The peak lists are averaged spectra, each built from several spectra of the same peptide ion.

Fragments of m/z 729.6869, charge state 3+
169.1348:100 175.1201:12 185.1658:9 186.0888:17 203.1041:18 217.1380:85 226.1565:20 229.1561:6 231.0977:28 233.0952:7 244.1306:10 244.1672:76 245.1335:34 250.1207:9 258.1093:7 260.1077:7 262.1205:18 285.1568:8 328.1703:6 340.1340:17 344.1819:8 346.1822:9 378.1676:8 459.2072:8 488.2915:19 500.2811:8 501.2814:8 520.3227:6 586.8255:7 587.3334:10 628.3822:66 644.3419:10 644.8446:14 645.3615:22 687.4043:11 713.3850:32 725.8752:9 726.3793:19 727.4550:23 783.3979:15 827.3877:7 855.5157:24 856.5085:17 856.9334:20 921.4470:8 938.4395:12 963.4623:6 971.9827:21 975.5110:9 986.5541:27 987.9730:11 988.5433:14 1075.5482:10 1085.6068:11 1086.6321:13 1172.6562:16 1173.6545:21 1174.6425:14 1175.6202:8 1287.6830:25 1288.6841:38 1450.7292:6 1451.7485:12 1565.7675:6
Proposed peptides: {"LMTEFN(+0.98)YN(+0.98)SVMQVPRVEK": "firm"}
Molecular formula: C96H151N23O31S2
Monoisotopic mass: 2186.0388 Da
Share of listed intensity explained: 47%
Backbone bonds with an ion: 12 of 17
Taxon: Escherichia coli
Residues whose order the peaks leave open: L1-M2, P14-K18
Peak identities:
a2 217.1380
y5 628.3822
y11 isotope 1288.6841
b2 245.1335
y8 986.5541
y11 1287.6830
y7 855.5157
y6 727.4550
y16²⁺ 971.9827
y10 isotope 1173.6545
y14²⁺ 856.9334
y7 isotope 856.5085
y10 1172.6562
y13²⁺ 783.3979
y11²⁺ isotope 644.8446
y10 2nd isotope 1174.6425
y9 1085.6068
y11²⁺ 644.3419
y12²⁺ 725.8752
b3 346.1822
y15²⁺ 921.4470
int TEF 378.1676
y10²⁺ 586.8255
y12 1450.7292
y13 1565.7675
b3-H2O 328.1703
y16-NH3²⁺ 963.4623

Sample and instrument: Sample species: Escherichia coli. Fragmentation was carried out by HCD.